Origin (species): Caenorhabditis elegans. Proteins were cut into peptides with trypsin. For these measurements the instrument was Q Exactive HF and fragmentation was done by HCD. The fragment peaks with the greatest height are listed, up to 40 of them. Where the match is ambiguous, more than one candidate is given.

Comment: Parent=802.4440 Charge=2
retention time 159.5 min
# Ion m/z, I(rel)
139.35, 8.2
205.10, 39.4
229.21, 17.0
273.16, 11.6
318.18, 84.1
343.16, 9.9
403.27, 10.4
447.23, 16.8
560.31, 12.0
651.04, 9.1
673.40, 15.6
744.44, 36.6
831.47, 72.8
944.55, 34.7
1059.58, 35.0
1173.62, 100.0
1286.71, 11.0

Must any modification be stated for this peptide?
No, none to report.

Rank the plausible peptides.
FGLINDLSALLNTGR
Reliability: confident
Competing matches: n/a

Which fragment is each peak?
1173.62 y11, 318.18 b3, 831.47 y8, 205.10 b2, 744.44 y7, 1059.58 y10, 944.55 y9, 447.23 y4, 673.40 y6, 560.31 y5, 1286.71 y12, 343.16 IND internal

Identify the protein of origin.
Puromycin-sensitive aminopeptidase (pam-1, Q4TT88), residues 640 to 654.